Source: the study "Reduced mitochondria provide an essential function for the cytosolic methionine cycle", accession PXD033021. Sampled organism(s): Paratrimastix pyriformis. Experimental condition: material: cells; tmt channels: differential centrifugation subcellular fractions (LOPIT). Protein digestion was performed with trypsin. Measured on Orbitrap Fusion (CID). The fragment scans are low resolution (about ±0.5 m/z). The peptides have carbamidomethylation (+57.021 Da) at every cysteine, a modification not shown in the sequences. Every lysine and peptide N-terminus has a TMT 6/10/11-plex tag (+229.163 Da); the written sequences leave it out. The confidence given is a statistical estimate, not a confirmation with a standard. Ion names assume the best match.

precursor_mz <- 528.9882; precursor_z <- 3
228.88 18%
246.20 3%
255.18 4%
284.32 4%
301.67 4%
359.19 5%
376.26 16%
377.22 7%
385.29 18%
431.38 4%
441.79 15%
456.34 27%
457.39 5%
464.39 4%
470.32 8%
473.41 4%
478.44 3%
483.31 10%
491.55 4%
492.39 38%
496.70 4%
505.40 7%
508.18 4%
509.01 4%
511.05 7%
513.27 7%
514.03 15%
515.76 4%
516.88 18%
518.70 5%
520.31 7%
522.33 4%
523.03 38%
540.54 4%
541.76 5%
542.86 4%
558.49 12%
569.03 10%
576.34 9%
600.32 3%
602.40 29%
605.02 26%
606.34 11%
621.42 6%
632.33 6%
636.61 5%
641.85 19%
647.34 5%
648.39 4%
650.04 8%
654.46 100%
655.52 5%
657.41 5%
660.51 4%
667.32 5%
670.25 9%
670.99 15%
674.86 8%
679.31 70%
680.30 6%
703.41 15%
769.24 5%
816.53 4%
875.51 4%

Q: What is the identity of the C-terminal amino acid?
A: That is lysine (K).

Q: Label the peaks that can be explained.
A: y1 +K = 376.26 | y2 +E = 505.40 | y3 +P = 602.40 | y4 +T = 703.41 | y5 +L = 816.53 | y9^2 = 605.02 | b4 = 632.33 | b5^2 +H = 385.29 | b6^2 +L = 441.79 | b7^2 +T = 492.39 | b7-H2O^2 = 483.31 | parent-H2O^3 = 523.03

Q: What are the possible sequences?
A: FAIAHLTPEK
Conf.: 99%
Also possible: n/a

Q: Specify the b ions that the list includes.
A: b4, b5, b6 and b7.

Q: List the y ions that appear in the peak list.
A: y1, y2, y3, y4, y5 and y9.